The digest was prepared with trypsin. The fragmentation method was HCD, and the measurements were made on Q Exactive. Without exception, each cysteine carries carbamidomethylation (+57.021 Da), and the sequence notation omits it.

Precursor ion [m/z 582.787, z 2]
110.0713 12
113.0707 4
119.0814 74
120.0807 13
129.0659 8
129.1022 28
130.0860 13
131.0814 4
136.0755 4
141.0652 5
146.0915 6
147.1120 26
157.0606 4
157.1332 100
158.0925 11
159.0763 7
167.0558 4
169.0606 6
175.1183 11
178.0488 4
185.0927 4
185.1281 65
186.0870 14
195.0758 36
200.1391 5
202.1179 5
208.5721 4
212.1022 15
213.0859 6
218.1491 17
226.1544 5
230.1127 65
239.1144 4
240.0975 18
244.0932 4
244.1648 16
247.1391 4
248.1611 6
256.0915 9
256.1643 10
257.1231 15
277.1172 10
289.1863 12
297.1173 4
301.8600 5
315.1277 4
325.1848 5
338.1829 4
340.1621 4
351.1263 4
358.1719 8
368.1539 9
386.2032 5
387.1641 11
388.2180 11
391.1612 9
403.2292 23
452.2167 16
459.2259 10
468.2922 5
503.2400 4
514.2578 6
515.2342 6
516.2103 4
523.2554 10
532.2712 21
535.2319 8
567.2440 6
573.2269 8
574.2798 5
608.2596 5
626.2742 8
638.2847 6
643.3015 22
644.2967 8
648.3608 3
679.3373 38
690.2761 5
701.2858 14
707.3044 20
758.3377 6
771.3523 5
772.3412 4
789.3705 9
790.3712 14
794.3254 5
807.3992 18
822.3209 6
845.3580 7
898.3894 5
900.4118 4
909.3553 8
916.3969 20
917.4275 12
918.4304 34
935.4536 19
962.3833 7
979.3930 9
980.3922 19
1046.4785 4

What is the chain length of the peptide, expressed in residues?
10 residues in total.

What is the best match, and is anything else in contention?
TQQQFENAAK
How sure: confident, 99%

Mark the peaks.
* 120.0807 = immonium F
* 129.1022 = y1-18
* 130.0860 = y1-17
* 147.1120 = y1
* 200.1391 = y2-18
* 202.1179 = a2
* 212.1022 = b2-18
* 213.0859 = b2-17
* 218.1491 = y2
* 230.1127 = b2
* 257.1231 = internal NAA
* 289.1863 = y3
* 297.1173 = internal ENA-18
* 315.1277 = internal ENA
* 340.1621 = b3-18
* 358.1719 = b3
* 386.2032 = y4-17
* 391.1612 = internal FEN
* 403.2292 = y4
* 459.2259 = y8-18^2
* 514.2578 = y5-18
* 523.2554 = y9-18^2
* 532.2712 = y5
* 679.3373 = y6
* 790.3712 = y7-17
* 807.3992 = y7
* 918.4304 = y8-17
* 935.4536 = y8
* 1046.4785 = y9-17

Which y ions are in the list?
y1, y2, y3, y4, y5, y6, y7 and y8.

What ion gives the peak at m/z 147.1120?
Ion y1 is the peak at m/z 147.1120: the last residue (K), charge 1+.

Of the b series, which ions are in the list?
b2 and b3.

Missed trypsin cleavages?
No site was missed.